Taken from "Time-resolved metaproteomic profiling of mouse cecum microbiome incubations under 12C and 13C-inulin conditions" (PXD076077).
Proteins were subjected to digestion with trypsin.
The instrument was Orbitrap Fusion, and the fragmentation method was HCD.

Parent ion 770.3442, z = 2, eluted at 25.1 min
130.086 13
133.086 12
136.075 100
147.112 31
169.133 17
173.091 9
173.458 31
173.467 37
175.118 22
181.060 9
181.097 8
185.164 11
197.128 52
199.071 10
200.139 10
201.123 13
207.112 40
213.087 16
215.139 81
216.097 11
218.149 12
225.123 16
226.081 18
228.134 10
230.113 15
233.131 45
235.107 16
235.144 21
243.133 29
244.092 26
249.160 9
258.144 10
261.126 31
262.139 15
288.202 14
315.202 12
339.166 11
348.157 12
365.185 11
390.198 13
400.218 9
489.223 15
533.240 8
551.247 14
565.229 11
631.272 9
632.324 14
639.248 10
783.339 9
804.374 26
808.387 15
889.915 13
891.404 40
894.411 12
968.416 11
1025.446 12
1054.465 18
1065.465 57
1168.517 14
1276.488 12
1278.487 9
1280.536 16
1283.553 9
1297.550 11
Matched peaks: 147.112 y1 +K, 262.139 y2 +D, 390.198 y3 +Q, 632.324 y5 +EL, 804.374 y7 +GD, 891.404 y8 +S, 1054.465 y9 +Y, 1168.517 y10 +N, 1297.550 y11 +E, 243.133 b2 +EI, 130.086 y1-NH3, 1280.536 y11-NH3, 225.123 b2-H2O, 631.272 b5-H2O, 215.139 a2, 136.075 immonium Y
Assignment: EIENYSGDELQDK
Conf.: almost certain, 99%
Chemical formula: C64H98N16O28
Neutral mass: 1538.674 Da
Order taken from the database: E1-I2, G7-D8, E9-L10